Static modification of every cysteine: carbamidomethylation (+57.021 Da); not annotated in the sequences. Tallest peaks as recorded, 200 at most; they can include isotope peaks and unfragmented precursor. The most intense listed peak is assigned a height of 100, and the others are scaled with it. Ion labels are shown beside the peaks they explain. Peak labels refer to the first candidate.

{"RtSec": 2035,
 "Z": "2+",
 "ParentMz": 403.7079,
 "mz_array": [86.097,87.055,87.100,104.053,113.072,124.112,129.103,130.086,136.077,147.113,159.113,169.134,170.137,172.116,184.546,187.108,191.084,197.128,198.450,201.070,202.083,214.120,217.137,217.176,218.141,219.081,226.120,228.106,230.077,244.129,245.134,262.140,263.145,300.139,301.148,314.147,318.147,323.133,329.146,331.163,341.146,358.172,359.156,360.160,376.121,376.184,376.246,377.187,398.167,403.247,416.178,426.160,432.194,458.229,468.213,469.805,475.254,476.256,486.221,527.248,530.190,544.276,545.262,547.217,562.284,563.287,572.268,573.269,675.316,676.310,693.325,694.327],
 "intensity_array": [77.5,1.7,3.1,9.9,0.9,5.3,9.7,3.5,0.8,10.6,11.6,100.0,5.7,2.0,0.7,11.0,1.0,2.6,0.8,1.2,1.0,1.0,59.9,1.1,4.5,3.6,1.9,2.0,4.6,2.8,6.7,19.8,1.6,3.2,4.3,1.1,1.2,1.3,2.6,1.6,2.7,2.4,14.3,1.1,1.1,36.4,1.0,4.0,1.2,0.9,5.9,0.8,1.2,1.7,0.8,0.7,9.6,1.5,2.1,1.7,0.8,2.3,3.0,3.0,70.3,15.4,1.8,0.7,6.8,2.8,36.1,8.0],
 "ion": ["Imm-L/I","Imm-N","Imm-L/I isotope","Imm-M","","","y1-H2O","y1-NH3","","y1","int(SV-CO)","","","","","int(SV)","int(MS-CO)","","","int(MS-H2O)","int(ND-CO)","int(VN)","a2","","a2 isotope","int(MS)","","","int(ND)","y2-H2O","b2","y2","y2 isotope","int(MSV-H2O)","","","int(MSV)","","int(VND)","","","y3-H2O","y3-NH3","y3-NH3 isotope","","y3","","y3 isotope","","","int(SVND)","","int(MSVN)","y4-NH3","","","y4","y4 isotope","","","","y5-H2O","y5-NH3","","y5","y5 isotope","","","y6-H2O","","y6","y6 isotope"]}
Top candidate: LMSVNDK (confidence 0.99)
Mods: none; Elemental formula: C33H59N9O12S; Monoisotopic mass: 805.4004 Da; Precursor mass error: +1.1 ppm; Share of listed intensity explained: 75%; Order not shown by the fragments: none

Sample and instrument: The sample was prepared from Bombyx mori. Recorded for this sample: material: whole animal; time: pupa, day 3 post-pupation; stage: pupa. Enzymatic digestion was performed using trypsin. Acquisition details: instrument Orbitrap Exploris 480, fragmentation HCD.